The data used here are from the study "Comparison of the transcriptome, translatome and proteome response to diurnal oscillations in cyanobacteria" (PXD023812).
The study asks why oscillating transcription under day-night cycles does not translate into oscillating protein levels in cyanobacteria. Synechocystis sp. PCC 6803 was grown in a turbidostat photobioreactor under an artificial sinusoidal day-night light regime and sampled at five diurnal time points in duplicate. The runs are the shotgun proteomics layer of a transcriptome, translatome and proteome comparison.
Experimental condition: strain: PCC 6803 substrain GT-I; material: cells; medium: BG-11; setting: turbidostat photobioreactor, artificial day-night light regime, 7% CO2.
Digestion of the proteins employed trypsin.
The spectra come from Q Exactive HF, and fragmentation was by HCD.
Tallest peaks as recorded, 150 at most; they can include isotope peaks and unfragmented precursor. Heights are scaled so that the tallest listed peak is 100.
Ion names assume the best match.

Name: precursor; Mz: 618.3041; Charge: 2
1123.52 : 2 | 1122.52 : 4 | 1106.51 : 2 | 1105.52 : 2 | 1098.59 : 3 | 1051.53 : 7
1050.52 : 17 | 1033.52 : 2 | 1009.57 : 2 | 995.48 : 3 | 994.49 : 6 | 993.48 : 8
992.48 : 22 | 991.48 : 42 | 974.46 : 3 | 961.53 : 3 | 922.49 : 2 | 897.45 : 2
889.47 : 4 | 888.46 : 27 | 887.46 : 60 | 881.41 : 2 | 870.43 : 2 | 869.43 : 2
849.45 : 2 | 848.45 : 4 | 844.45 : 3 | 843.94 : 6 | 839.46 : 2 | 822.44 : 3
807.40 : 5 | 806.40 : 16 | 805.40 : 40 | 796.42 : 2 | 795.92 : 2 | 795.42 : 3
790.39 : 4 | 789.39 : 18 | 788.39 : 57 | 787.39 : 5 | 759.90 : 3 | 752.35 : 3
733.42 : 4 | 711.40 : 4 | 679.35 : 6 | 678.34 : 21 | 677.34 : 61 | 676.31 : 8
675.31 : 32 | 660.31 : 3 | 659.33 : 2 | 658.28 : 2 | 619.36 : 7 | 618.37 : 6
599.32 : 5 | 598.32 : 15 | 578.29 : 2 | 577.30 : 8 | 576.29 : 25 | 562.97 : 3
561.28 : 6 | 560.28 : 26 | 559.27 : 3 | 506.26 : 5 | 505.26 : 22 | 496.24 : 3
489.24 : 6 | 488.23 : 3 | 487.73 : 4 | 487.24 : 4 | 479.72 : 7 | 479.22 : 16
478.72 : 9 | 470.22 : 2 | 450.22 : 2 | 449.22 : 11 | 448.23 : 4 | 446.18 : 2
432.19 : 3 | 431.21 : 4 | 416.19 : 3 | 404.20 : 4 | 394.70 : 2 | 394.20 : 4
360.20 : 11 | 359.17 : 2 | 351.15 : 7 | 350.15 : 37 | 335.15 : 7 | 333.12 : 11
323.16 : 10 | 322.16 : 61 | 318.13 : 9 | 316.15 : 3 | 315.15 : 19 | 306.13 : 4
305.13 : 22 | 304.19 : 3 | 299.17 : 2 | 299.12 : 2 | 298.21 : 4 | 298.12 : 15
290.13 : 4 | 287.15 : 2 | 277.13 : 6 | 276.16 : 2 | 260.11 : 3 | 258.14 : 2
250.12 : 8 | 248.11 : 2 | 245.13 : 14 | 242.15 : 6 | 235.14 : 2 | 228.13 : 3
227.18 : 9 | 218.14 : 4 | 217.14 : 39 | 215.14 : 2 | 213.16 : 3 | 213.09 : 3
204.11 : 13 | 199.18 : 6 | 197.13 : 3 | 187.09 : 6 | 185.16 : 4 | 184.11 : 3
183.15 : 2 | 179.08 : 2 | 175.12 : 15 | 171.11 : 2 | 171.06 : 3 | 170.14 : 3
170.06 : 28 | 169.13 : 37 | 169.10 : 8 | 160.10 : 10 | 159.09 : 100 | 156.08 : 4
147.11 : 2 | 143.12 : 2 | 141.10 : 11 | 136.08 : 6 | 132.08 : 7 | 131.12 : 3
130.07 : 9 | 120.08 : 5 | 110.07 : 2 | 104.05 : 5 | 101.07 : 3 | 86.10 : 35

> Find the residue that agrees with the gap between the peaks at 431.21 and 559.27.
Difference 128.06, in line with glutamine (Q) (residue mass 128.06).

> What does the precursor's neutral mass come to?
That works out to 1234.594 Da: (m/z − 1.00728) × 2.

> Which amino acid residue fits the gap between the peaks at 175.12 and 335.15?
A gap of 160.03 fits cysteine (C) with carbamidomethylation, residue mass 160.03.

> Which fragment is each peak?
y1	175.12
y2	335.15
y3	448.23
y4	505.26
y5	576.29
y6	677.34
y7	805.40
y8	991.48
y8 2+	496.24
y9	1122.52
b2	245.13
b3	431.21
b4	559.27
b5	660.31
y2-NH3	318.13
y6-H2O	659.33
y7-H2O	787.39
y7-H2O 2+	394.20
y8-NH3	974.46
y8-H2O 2+	487.24
y8-NH3 2+	487.73
a2	217.14
int(GI-CO)	143.12
int(GI)	171.11
int(AGI)	242.15
int(WQ-CO)	287.15
int(WQ)	315.15
int(WQT)	416.19
int(MWQ)	446.18
imm. L/I	86.10
imm. Q	101.07
imm. M	104.05
imm. W	159.09
imm. W 13C	160.10
a2 13C	218.14
int(WQ) 13C	316.15
y7-H2O 2+ 13C	394.70
y8-NH3 2+ 13C	488.23
y4 13C	506.26
y5 13C	577.30
y6 13C	678.34
y6 13C2	679.35
y7 13C	806.40
y7 13C2	807.40
y8 13C	992.48
y8 13C2	993.48
y8 13C3	994.49
y9 13C	1123.52

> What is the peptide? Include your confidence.
LMWQTAGIC[Carbamidomethyl]R
Estimated confidence: 99%
Looks chimeric with: WYVIDAEGQR, charge 2, m/z 618.80; its peaks: b2 350.15, y3 360.20, b3 449.22, y4 489.24, y5 560.28, y6 675.31, y7 788.39, y8 887.46, y9 1050.52